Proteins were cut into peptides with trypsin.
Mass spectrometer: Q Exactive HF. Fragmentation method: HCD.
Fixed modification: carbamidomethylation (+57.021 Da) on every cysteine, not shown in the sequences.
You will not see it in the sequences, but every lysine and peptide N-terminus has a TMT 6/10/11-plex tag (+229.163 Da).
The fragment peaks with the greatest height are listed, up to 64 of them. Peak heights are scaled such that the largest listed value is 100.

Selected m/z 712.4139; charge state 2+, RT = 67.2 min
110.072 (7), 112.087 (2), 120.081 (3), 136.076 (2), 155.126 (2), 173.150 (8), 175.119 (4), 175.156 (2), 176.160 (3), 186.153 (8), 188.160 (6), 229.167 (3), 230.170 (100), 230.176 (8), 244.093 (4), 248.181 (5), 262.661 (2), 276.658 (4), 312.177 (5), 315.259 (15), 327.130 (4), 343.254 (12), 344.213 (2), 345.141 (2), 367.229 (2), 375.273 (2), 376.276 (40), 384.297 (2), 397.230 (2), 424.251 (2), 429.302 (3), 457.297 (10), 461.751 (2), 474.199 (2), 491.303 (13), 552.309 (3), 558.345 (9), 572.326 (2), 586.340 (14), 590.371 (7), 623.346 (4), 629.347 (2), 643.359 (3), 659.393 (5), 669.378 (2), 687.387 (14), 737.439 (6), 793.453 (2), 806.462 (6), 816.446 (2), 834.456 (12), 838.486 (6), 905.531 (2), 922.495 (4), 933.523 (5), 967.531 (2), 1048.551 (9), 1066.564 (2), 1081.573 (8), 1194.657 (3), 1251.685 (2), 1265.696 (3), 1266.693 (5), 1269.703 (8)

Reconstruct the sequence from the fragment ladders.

Precursor (2+) at m/z 712.4139: neutral mass 1422.813 Da.

y ladder (C-terminus first), start = water + proton (19.018):
y1 376.276: +357.258 = K(+229.16)
y2 491.303: +115.027 = D
y3 590.371: +99.068 = V
y4 737.439: +147.068 = F
y5 838.486: +101.047 = T
y6 967.531: +129.045 = E
y7 1081.573: +114.042 = N
Spacing between the final y ion and MH+: 342.25 = L/I with the terminal +229.16

The b ladder begins at 1.007 (a proton) and is read from the N-terminus:
b1 343.254: +342.247 = L/I with the terminal +229.16
b2 457.297: +114.043 = N
b3 586.340: +129.043 = E
b4 687.387: +101.047 = T
b5 834.456: +147.069 = F
b6 933.523: +99.067 = V
b7 1048.551: +115.028 = D
From the final b ion to the full peptide (MH+, water subtracted): 357.26 = K(+229.16)

The peptide INETFVDK is the match, with a theoretical mass of 1422.812 Da. Caveat: nothing in these steps tells L from I.

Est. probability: 0.99
Fragment matches:
- 120.08: Imm-F
- 230.17: cleaved tag
- 244.09: internal NE
- 315.26: a1
- 327.13: internal NET-H2O
- 343.25: b1
- 345.14: internal NET
- 376.28: y1
- 429.30: a2
- 457.30: b2
- 491.30: y2
- 558.35: a3
- 586.34: b3
- 590.37: y3
- 659.39: a4
- 669.38: b4-H2O
- 687.39: b4
- 737.44: y4
- 806.46: a5
- 816.45: b5-H2O
- 834.46: b5
- 838.49: y5
- 905.53: a6
- 933.52: b6
- 967.53: y6
- 1048.55: b7
- 1081.57: y7